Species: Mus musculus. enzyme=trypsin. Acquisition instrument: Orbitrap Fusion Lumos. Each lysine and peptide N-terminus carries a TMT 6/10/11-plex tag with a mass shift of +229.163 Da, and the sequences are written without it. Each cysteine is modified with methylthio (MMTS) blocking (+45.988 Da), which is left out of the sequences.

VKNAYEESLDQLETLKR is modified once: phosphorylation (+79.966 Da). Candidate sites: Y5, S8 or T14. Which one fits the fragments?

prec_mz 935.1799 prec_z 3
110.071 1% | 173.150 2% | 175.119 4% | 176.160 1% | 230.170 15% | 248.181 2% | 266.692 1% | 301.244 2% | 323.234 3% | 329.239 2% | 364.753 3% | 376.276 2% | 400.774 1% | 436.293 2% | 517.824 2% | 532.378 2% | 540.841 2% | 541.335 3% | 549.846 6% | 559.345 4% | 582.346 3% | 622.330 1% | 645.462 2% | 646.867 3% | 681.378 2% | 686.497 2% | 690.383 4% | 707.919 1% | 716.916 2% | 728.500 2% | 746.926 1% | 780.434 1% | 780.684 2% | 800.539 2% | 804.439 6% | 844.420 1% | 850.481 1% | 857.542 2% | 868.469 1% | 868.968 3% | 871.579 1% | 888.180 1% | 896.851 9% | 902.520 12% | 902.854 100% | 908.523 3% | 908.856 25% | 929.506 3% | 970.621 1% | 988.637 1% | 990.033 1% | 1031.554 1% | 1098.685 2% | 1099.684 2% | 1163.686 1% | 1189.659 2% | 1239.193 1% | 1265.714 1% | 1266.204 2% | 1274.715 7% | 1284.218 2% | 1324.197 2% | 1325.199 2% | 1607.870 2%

The answer is T14, corresponding to VKNAYEESLDQLET[+79.9663]LKR. The assignment to T14 agrees with b8(2+) at 690.383, b10(2+) at 804.439 and b10 at 1607.870, while the assignment to S8 does not. Looking at b7(2+) at 646.867, b8(2+) at 690.383 and b10(2+) at 804.439, the match is with T14, not with Y5.

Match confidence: near certain, 99%
Peak annotations:
175.119	y1 +R
532.378	y2 +K
266.692	y2(2+)
645.462	y3 +L
323.234	y3(2+)
329.239	b1 +V
686.497	b2 +K
800.539	b3 +N
400.774	b3(2+)
871.579	b4 +A
436.293	b4(2+)
517.824	b5(2+) +Y
1163.686	b6 +E
582.346	b6(2+)
646.867	b7(2+) +E
690.383	b8(2+) +S
746.926	b9(2+) +L
1607.870	b10 +D
804.439	b10(2+)
868.469	b11(2+) +Q
728.500	y4-98
364.753	y4-98(2+)
857.542	y5-98
970.621	y6-98
1098.685	y7-98
549.846	y7-98(2+)
1274.715	b7-18
681.378	b8-18(2+)
301.244	a1
902.520	p-98(3+)
929.506	p-17(3+)
230.170	tag ion
1099.684	y7-98 13C